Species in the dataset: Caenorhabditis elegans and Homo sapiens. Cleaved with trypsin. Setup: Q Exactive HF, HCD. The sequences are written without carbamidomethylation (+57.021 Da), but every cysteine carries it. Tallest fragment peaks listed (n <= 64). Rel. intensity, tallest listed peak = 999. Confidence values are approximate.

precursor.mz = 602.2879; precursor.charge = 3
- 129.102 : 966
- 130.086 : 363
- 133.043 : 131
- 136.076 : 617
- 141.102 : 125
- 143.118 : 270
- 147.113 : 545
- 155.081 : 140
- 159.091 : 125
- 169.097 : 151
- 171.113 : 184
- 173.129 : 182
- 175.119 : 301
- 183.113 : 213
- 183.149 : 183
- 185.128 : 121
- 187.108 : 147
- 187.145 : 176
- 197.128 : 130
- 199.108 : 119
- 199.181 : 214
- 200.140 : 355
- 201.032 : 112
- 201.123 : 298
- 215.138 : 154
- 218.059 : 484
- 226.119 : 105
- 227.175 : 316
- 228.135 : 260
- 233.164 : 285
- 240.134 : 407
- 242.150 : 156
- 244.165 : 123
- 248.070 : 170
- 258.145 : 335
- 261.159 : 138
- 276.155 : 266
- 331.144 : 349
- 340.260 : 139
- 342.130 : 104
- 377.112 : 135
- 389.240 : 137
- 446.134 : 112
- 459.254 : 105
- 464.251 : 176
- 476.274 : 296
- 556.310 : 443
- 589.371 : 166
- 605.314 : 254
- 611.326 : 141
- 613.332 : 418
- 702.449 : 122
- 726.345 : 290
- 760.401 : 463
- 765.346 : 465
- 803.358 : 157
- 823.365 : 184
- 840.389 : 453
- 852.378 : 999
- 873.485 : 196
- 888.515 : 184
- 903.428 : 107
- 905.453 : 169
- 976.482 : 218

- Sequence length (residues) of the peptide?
  15 residues in total.

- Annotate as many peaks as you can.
  852.378 = y(7); 129.102 = y(1)-H2O; 147.113 = y(1); 765.346 = y(6); 840.389 = b(7); 130.086 = y(1)-NH3; 258.145 = y(2)-H2O; 476.274 = y(4); 726.345 = b(6); 276.155 = y(2); 605.314 = y(5); 823.365 = b(7)-NH3; 464.251 = b(4); 389.240 = y(3); 377.112 = internal SCE; 133.043 = C(cam) immonium

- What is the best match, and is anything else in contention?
  KTSFFDNISCESLEK
Match probability: 99%

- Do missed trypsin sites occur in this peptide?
  The enzyme failed to cut after K1, giving a count of 1.

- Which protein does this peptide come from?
  Protein LSM14 homolog car-1 (car-1, Q9XW17, Caenorhabditis elegans), residues 232 to 246.